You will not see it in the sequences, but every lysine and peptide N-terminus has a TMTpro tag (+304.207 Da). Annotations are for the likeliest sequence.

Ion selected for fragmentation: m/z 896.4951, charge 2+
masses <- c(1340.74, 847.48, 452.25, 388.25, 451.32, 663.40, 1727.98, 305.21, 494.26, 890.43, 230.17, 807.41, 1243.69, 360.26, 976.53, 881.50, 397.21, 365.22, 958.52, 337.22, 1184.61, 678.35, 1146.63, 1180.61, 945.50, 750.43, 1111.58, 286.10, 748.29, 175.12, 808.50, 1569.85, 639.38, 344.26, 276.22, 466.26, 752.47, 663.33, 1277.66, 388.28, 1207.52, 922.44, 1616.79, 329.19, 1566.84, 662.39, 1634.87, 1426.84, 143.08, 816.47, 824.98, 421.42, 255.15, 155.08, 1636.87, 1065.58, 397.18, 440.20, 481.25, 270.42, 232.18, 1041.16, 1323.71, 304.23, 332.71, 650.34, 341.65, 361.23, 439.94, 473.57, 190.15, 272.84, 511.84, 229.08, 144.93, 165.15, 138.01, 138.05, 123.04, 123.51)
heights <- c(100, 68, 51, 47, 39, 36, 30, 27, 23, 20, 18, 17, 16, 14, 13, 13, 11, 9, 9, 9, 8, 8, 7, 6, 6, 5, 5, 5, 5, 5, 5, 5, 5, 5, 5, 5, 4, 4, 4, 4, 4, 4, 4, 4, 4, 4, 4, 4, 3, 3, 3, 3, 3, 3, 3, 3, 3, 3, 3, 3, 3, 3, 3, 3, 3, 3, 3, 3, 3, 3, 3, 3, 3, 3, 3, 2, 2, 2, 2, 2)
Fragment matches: 155.08 -> int PG, 305.21 -> tag ion, 365.22 -> int PPGI, 397.21 -> int PGIE, 451.32 -> y1, 452.25 -> b1, 494.26 -> int PPGIE, 639.38 -> b4-CH4SO, 663.40 -> y3, 750.43 -> y4, 752.47 -> b5-CH4SO, 816.47 -> b5, 847.48 -> y5, 881.50 -> b6-CH4SO, 945.50 -> b6, 958.52 -> y6-H2O, 976.53 -> y6, 1111.58 -> b8-H2O, 1146.63 -> y8, 1243.69 -> y9, 1277.66 -> b10-CH4SO, 1323.71 -> y10-NH3, 1340.74 -> y10
Proposed peptide: M[Oxidation]PPGIEPSPDK, probability 99%
Modifications: oxidation on M1; Elemental formula: C67[13C]14H132N14[15N]4O24S; Share of listed intensity explained: 58%; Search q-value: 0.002; Neutral mass: 1790.976 Da; Residues the ladder does not order: G4-I5, P9-D10

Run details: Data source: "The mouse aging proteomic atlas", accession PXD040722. Source species: Mus musculus. Sample details: strain: C57BL/6J; genotype: wild type; mixed in run: ages 6, 15, 24 and 30 months. Peptides were produced with trypsin as the protease. Instrument used: Orbitrap Fusion Lumos.